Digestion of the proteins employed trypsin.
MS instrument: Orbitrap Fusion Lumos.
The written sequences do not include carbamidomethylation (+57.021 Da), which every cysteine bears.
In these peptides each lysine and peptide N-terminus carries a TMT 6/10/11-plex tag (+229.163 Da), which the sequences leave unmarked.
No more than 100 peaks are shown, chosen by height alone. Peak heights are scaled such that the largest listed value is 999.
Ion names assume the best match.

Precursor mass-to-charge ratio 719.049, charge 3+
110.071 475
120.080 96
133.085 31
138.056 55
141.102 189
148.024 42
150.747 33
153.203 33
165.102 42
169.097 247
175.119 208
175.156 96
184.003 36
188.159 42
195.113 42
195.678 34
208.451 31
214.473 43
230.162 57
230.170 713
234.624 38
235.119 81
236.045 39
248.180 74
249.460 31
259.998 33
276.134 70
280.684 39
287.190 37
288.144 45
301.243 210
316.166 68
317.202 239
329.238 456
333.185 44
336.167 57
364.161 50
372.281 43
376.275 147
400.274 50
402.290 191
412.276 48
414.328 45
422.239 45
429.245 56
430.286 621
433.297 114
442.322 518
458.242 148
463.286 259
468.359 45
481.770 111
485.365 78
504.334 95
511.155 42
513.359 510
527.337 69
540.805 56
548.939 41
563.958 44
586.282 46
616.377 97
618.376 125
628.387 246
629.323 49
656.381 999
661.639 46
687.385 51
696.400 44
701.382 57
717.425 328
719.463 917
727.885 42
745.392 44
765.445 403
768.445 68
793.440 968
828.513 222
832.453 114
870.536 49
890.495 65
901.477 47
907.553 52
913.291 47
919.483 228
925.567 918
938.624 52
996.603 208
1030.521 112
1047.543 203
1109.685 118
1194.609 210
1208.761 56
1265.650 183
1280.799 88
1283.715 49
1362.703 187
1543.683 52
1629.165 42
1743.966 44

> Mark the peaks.
175.119 → y1
616.377 → y6
717.425 → y7
832.453 → y8
919.483 → y9
1047.543 → y10
1194.609 → y11
1265.650 → y12
1362.703 → y13
317.202 → b1
430.286 → b2
527.337 → b3
656.381 → b4
793.440 → b5
890.495 → b6
429.245 → y4-NH3
901.477 → y9-H2O
1030.521 → y10-NH3
412.276 → b2-H2O
402.290 → a2
628.387 → a4
765.445 → a5
316.166 → int. PAF
364.161 → int. PEH
110.071 → immonium H
120.080 → immonium F
230.170 → whole tag

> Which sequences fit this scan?
SLPEHPAFQSDTGISALR (prob. 99%)

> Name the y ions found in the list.
y1, y6, y7, y8, y9, y10, y11, y12 and y13.

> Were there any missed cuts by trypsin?
Zero missed sites.